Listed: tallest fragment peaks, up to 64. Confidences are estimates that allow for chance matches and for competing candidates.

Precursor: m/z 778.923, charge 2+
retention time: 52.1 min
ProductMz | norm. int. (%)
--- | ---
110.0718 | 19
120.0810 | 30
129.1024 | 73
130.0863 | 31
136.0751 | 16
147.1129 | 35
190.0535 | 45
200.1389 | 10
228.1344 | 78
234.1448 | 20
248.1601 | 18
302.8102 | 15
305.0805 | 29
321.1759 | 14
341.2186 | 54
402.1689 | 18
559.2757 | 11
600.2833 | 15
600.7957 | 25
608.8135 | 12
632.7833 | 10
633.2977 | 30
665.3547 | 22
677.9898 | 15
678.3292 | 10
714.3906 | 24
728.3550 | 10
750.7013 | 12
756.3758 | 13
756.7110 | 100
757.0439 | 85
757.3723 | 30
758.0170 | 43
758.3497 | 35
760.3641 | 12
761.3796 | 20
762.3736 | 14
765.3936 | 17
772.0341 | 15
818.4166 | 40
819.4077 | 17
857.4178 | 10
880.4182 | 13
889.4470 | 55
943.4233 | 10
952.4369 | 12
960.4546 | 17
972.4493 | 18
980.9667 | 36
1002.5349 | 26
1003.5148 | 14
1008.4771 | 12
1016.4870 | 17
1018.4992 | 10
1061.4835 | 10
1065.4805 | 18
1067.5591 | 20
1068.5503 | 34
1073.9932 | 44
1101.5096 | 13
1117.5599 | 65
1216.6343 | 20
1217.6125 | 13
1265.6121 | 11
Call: LNLVDLAGSERQNK
Probability correct: 99%
Calculated mass: 1555.8318 Da
Explained intensity: 34%
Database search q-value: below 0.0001
Taxon: Mus musculus
Order not fixed by the main ion series: L1-N2, S9-N13
Peaks accounted for: 129.1024 is y1-H2O; 130.0863 is y1-NH3; 147.1129 is y1; 200.1389 is a2; 228.1344 is b2; 341.2186 is b3; 559.2757 is y10++; 608.8135 is y11++; 665.3547 is y12++; 761.3796 is y6; 818.4166 is y7; 889.4470 is y8; 1002.5349 is y9; 1117.5599 is y10; 1216.6343 is y11

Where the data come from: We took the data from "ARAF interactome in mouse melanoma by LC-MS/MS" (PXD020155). Sample: Mus musculus. NP40 lysis; anti-ARAF immunoprecipitation with protein-A magnetic beads; on-bead trypsin/LysC digestion; C18 StageTip desalting; nanoLC on a 50 cm C18 column; Q Exactive HF-X, data-dependent top-20 HCD, label-free. Sample conditions: strain: NRAS-mutated mouse melanoma cells; material: cultured melanoma cells; medium: HAM F-12 with 10% fetal bovine serum; extract: anti-ARAF immunoprecipitation, on-bead tryptic digest. The protease here was trypsin. The fragmentation method was HCD, and the measurements were made on Q Exactive HF-X.